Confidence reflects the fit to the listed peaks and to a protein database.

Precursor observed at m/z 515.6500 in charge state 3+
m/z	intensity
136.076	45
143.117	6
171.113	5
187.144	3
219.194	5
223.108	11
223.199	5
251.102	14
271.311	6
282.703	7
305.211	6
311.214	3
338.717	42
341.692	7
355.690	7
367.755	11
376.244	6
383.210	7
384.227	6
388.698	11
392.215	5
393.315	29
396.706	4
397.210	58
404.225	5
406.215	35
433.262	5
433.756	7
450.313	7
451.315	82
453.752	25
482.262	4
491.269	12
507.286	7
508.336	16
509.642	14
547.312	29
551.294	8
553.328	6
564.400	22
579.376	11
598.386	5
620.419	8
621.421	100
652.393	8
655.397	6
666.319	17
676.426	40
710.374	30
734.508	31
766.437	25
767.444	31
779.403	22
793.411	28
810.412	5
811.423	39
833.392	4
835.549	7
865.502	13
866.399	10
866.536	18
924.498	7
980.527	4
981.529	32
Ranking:
1. [iTRAQ8plex]-AGNYTLGLK[iTRAQ8plex]: 99%
PTMs: an iTRAQ 8-plex tag on the N-terminus and an iTRAQ 8-plex tag on K9; Formula: C56[13C]14H117N17[15N]2O19; Share of listed intensity explained: 46%; Backbone bonds with an ion: 7 of 8; Protein match: Large ribosomal subunit protein uL5c (rpl5, A0T0J1); Residues: 143-151; Species: Phaeodactylum tricornutum; Observed mass: 1543.928 Da; Residues the ladder does not order: G2-N3
Peak identities:
- 451.32: y1
- 564.40: y2
- 282.70: y2(2+)
- 621.42: y3
- 311.21: y3(2+)
- 734.51: y4
- 367.76: y4(2+)
- 835.55: y5
- 376.24: b1
- 547.31: b3
- 710.37: b4
- 811.42: b5
- 924.50: b6
- 981.53: b7
- 793.41: b5-H2O
- 509.64: precursor-H2O(3+)
- 143.12: internal LG-CO
- 171.11: internal LG
- 136.08: imm. Y
- 305.21: tag ion

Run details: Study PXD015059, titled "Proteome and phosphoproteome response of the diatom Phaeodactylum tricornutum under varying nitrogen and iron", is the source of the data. This one is from Phaeodactylum tricornutum. Sample conditions: material: cells. The peptides result from digestion with trypsin. Spectra were acquired on LTQ Orbitrap Velos.